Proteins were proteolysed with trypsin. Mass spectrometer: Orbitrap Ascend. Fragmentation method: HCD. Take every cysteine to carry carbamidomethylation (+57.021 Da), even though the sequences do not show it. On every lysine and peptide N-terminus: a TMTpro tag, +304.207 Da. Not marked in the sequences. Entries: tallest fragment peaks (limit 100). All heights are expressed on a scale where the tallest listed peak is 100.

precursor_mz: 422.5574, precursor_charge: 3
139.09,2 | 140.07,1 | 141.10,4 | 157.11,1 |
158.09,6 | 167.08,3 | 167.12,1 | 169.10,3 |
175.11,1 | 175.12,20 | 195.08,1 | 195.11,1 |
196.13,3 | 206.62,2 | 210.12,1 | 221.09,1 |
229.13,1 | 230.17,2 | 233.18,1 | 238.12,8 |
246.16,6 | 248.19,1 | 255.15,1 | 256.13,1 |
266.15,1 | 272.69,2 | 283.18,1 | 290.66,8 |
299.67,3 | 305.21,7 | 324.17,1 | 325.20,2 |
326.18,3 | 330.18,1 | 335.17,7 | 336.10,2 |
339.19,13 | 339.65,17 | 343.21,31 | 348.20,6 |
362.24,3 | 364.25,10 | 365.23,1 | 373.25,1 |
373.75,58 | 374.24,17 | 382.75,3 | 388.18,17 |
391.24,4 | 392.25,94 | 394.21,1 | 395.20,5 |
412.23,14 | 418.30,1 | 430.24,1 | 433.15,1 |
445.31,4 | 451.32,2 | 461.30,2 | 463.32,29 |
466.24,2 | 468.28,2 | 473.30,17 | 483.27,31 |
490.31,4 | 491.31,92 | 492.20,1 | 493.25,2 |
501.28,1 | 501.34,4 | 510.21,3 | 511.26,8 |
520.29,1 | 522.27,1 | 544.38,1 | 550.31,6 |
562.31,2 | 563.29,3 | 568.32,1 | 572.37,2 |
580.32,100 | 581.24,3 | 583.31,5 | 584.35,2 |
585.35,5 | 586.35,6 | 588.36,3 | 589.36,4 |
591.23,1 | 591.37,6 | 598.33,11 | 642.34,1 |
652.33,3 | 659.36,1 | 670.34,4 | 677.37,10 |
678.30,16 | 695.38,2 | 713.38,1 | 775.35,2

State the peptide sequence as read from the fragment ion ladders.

With m/z 422.5574 and charge 3+, the precursor has a neutral mass of 1264.650 Da.

y series, read from the C-terminus, beginning at water plus a proton (19.018):
y1 175.12: +156.10 = R
y2 246.16: +71.04 = A
y3 343.21: +97.05 = P
y4 510.21: +167.00 = S(+79.97)
y5 581.24: +71.03 = A
y6 678.30: +97.06 = P
y7 775.35: +97.05 = P
MH+ exceeds the last y ion by 490.31, corresponding to a gap, perhaps S + V, after taking off the terminal +304.21

b series, read from the N-terminus, starting from a proton (1.007):
b1 392.25: +391.24 = S with the terminal +304.21
b2 491.31: +99.06 = V

So the match is SVPPAS(+79.97)PAR, and its mass works out to 1264.650 Da.

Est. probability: 0.99
Fragment assignments:
internal PA-CO	141.10
y1-H2O+	157.11
y1-NH3+	158.09
internal PP-CO	167.12
internal PA	169.10
y1+	175.12
internal PP	195.11
y4-H3PO4++	206.62
y2-NH3+	229.13
y2+	246.16
internal PPA	266.15
y6-H3PO4++	290.66
intact tag	305.21
y3-H2O+	325.20
y3-NH3+	326.18
internal PAS(+79.97)	336.10
y7-H3PO4++	339.19
y6++	339.65
y3+	343.21
a1+	364.25
y7++	388.18
b1+	392.25
y4-H3PO4+	412.23
internal PPAS(+79.97)	433.15
a2+	463.32
b2-H2O+	473.30
y5-H3PO4+	483.27
b2+	491.31
y4-H2O+	492.20
y4+	510.21
y6-H3PO4+	580.32
y5+	581.24
y7-H3PO4+	677.37
y6+	678.30
y7+	775.35